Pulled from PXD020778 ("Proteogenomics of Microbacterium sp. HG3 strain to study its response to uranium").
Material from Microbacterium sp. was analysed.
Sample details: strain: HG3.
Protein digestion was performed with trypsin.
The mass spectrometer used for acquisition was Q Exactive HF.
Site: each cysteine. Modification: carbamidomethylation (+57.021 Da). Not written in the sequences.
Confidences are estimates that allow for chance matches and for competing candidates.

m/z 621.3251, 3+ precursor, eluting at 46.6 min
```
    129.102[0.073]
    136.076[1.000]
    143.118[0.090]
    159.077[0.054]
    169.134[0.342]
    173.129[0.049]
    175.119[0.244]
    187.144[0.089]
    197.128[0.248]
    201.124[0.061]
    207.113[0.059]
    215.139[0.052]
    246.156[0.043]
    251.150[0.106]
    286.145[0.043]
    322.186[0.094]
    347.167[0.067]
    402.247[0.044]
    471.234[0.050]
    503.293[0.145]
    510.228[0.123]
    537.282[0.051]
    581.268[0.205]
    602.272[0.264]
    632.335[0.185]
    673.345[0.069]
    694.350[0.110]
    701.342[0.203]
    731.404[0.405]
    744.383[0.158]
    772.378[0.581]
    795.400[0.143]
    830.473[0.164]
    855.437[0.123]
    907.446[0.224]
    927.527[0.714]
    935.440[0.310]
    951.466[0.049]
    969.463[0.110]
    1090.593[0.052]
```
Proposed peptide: RAGGEMVAYPVVETVQR, 99%
Modified residues: none; Elemental formula: C80H132N24O25S; Calculated monoisotopic mass: 1860.9516 Da; Mass error: +1.0 ppm; Explained intensity: 76%; Bonds covered: 11 of 16; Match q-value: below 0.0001; Residues the ladder does not order: R1-E5, V15-Q16
Annotated peaks:
imm. Y	136.076
PV-CO internal	169.134
y1	175.119
PV internal	197.128
y3	402.247
b5	471.234
y4	503.293
y9-NH3(2+)	537.282
b6	602.272
y5	632.335
a7	673.345
b7	701.342
y6	731.404
a8	744.383
b8	772.378
y7	830.473
a9	907.446
y8	927.527
b9	935.440
y9	1090.593
Probable second peptide in the scan: TVSHSLSAEGVTLAYGDR (3+, m/z 621.64): b2 201.124, y3 347.167, y4 510.228, y5 581.268, y6 694.350, y7 795.400, b10 969.463